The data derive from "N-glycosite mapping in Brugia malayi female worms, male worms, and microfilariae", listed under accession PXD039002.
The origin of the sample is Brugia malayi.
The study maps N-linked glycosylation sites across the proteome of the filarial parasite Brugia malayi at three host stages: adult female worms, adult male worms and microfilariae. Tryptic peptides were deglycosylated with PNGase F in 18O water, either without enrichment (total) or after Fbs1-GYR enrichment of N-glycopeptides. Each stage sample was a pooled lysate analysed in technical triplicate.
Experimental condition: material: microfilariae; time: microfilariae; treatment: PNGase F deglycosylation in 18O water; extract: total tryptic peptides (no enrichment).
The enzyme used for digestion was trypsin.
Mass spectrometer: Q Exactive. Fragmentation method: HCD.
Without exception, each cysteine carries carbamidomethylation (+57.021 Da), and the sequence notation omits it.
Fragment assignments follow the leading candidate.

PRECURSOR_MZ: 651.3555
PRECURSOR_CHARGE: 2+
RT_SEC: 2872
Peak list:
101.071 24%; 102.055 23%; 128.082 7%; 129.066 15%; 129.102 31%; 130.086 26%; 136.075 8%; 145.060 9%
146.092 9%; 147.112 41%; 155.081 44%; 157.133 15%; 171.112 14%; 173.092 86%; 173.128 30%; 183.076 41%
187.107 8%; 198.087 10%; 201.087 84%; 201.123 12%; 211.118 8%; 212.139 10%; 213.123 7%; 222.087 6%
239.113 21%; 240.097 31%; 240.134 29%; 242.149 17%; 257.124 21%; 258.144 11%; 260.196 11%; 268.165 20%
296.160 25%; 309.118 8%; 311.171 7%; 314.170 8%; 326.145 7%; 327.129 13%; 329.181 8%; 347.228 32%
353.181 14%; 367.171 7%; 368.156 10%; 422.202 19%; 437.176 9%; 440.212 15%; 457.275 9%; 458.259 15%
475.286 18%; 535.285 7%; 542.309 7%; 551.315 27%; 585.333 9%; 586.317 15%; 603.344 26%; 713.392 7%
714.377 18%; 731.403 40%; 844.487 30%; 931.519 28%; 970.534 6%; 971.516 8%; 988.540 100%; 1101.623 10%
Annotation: y1 +K 147.11, y2 +L 260.20, y3 +S 347.23, y4 +Q 475.29, y5 +Q 603.34, y6 +Q 731.40, y7 +L 844.49, y8 +S 931.52, y9 +G 988.54, y10 +I 1101.62, y10++ 551.32, b2 +EA 201.09, b3 +I 314.17, y1-H2O 129.10, y1-NH3 130.09, y4-H2O 457.28, y4-NH3 458.26, y5-H2O 585.33, y5-NH3 586.32, y6-H2O 713.39, y6-NH3 714.38, y9-H2O 970.53, y9-NH3 971.52, y10-H2O++ 542.31, b2-H2O 183.08, b3-H2O 296.16, b4-H2O 353.18, b5-H2O 440.21, a1 102.06, a2 173.09, int(GS) 145.06, int(IG) 171.11, int(SL-CO) 173.13, int(SL) 201.12, int(IGS-H2O) 240.13, int(LQ) 242.15, int(QQ) 257.12, int(IGS) 258.14, int(SLQ-H2O) 311.17, int(SLQ) 329.18, imm(Q) 101.07
Candidates, best first:
- EAIGSLQQQSLK [99%]
Calculated mass: 1300.6987 Da
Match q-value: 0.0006
Precursor neutral mass: 1300.696 Da
Residues the ladder does not order: E1-A2